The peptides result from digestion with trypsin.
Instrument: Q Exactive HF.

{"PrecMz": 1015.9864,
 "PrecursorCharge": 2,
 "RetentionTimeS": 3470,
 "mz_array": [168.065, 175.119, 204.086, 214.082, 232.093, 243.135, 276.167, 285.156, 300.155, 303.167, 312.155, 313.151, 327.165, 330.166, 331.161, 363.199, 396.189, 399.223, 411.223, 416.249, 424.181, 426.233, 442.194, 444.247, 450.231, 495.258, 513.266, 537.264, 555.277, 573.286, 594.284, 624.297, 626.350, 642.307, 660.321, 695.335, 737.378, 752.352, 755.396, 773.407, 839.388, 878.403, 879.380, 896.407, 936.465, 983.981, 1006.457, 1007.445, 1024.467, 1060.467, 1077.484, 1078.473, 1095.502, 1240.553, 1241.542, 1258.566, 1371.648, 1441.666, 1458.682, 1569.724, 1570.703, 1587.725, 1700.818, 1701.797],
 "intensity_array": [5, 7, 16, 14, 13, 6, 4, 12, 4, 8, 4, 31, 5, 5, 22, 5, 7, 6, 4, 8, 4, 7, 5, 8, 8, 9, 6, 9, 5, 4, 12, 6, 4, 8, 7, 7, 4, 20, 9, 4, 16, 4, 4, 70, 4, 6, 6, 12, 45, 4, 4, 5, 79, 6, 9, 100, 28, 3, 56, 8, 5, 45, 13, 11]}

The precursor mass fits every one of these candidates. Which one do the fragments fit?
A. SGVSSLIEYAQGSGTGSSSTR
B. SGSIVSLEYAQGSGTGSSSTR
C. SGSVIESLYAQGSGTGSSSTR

Answer C: SGSVIESLYAQGSGTGSSSTR.

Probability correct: 99%
Annotation: {"y1": 175.12, "b3-18": 214.08, "b3": 232.09, "int. IE": 243.14, "y2": 276.17, "a4": 303.17, "int. IES-18": 312.16, "b4-18": 313.15, "int. IES": 330.17, "b4": 331.16, "y3": 363.20, "a5": 416.25, "b5-18": 426.23, "b5": 444.25, "y4": 450.23, "y5": 537.26, "b6-18": 555.28, "b6": 573.29, "y6": 594.28, "b7-18": 642.31, "b7": 660.32, "y7": 695.34, "y8": 752.35, "b8-18": 755.40, "b8": 773.41, "y9": 839.39, "y10-18": 878.40, "y10-17": 879.38, "y10": 896.41, "b9": 936.47, "y11-18": 1006.46, "y11-17": 1007.45, "y11": 1024.47, "y12-18": 1077.48, "y12-17": 1078.47, "y12": 1095.50, "y13-18": 1240.55, "y13-17": 1241.54, "y13": 1258.57, "y14": 1371.65, "y15-17": 1441.67, "y15": 1458.68, "y16-18": 1569.72, "y16-17": 1570.70, "y16": 1587.73, "y17": 1700.82}